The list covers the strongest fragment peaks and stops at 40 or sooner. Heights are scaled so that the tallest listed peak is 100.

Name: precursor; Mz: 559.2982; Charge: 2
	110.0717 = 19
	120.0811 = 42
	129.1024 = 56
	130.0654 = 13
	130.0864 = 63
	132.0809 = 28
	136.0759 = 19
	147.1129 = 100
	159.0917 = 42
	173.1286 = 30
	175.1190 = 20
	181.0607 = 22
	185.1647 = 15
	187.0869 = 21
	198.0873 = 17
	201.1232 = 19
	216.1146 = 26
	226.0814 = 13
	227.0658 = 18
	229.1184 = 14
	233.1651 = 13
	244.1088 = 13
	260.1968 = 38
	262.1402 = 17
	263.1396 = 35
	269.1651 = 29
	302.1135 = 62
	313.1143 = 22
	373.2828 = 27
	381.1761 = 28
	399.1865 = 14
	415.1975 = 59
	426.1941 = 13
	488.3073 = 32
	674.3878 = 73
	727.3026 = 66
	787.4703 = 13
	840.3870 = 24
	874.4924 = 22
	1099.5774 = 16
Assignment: QDSIWDLIK
Probability: 50%
Other possibilities: QDSLWDLIK (prob. 50%)
The sequence fits with Ile and with Leu.
Marked peaks, assuming the first: 147.1129 y1, 674.3878 y5, 727.3026 b6-H2O, 130.0864 y1-NH3, 302.1135 WD internal, 415.1975 IWD internal, 129.1024 y1-H2O, 159.0917 imm. W, 260.1968 y2, 488.3073 y4, 173.1286 SI-CO internal, 373.2828 y3, 840.3870 b7-H2O, 313.1143 b3-H2O, 201.1232 SI internal, 227.0658 b2-NH3, 229.1184 DL internal, 426.1941 b4-H2O, 226.0814 b2-H2O, 787.4703 y6

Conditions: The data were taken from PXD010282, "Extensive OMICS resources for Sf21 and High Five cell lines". Organisms in this study: Spodoptera frugiperda and Trichoplusia ni. The sample: strain: Sf21; material: cells; extract: tryptic peptides, high pH reversed-phase prefractionated; method: MaxQuant Andromeda peak list, HCD FTMS. Peptides were produced with trypsin as the protease. Processing: isotope clusters collapsed and converted to charge 1; other peaks left as measured.